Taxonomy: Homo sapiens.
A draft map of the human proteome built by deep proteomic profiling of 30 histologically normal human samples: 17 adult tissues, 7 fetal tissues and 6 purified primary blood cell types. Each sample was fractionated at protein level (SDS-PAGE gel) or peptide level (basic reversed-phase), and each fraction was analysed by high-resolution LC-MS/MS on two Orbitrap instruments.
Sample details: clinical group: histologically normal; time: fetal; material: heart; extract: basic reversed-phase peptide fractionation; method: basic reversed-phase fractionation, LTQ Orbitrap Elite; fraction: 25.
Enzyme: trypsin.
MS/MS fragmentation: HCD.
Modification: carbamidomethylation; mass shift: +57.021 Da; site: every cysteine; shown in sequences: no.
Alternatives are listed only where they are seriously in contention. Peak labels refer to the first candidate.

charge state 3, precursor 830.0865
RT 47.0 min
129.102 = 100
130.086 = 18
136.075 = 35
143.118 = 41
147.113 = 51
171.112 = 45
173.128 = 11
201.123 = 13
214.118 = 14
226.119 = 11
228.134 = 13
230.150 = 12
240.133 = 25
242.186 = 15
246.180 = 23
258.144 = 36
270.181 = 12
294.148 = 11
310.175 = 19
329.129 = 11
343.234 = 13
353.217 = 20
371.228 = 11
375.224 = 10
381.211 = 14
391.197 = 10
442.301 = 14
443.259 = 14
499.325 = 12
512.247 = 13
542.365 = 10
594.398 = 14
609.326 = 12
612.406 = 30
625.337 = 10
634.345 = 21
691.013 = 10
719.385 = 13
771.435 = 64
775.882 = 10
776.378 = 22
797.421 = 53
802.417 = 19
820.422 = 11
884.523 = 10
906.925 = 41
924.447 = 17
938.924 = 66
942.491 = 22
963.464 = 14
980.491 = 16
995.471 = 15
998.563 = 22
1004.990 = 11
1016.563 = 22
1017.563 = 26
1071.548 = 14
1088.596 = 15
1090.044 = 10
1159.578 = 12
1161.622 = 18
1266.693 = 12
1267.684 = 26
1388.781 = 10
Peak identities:
y1-H2O 129.102
y16²⁺ 938.924
y1 147.113
b2 171.112
a2 143.118
y16-CH4SO²⁺ 906.925
b3 258.144
imm(Y) 136.075
b6 612.406
b3-H2O 240.133
y2 246.180
y8 942.491
b4-H2O 353.217
y1-NH3 130.086
y17²⁺ 995.471
int. SLKI 442.301
b6-H2O 594.398
y17-CH4SO²⁺ 963.464
a4 343.234
y5 609.326
b5 499.325
a3 230.150
y20²⁺ 1159.578
int. PCA 329.129
b4 371.228
y3 375.224
Assignment: VASLKIPCAEM(+15.99)SDKGLYSFEVK
Confidence: 0.90
Not ruled out: none found
Calculated monoisotopic mass: 2487.2389 Da; Cleavages seen: 10 of 21; From protein: Titin (TTN, Q8WZ42); Taxon: Homo sapiens; Observed mass: 2487.238 Da; Residues the ladder does not order: V1-A2, P7-K14, G15-Y17, S18-F19